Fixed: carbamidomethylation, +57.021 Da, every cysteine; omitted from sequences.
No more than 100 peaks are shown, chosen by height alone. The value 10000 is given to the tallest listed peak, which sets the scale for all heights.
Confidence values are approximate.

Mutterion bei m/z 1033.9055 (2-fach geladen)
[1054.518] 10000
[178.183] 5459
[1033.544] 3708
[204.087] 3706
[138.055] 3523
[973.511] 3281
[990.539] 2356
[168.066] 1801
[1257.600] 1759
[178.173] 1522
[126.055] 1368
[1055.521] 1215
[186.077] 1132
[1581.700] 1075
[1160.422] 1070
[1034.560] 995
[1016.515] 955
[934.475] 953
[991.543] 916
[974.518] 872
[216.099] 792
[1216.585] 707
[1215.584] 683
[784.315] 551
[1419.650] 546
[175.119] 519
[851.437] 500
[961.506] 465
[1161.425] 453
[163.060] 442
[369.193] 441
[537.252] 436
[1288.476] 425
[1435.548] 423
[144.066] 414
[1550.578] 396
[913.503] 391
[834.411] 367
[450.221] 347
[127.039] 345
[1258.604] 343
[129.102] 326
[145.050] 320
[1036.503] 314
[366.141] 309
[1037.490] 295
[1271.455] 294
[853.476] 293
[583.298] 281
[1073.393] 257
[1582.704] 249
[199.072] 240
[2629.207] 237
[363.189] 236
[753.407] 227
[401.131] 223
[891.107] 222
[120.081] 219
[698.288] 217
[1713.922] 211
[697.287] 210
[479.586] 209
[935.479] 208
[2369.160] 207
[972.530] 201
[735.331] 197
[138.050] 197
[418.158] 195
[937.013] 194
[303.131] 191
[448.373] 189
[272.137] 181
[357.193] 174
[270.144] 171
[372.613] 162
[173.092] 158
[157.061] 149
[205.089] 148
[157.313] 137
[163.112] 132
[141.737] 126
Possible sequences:
1. SQSDVDFQSCESCSSSEK, very likely
Mods: only the fixed ones
Calculated monoisotopic mass: 2065.7841 Da
Error: +6.0 ppm
Share of listed intensity explained: 11%
Backbone bonds with an ion: 13 of 17
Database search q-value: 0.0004
Stretches of unproven order: S1-Q2, C10-E11, S16-K18
Fragment ions: 120.081 (immonium F); 129.102 (y1-H2O); 199.072 (b2-NH3); 216.099 (b2); 303.131 (b3); 363.189 (y3); 401.131 (b4-NH3); 418.158 (b4); 450.221 (y4); 537.252 (y5); 697.287 (y6); 784.315 (y7); 1073.393 (y9); 1160.422 (y10); 1161.425 (y10 M+1); 1271.455 (y11-NH3); 1288.476 (y11); 1435.548 (y12); 1550.578 (y13)

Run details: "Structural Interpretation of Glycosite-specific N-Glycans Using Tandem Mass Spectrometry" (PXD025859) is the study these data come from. Conditions of this sample: organism: Mus musculus; material: brain; treatment: fucosidase. The enzyme used for digestion was trypsin. Acquisition details: instrument Orbitrap Fusion Lumos, fragmentation HCD.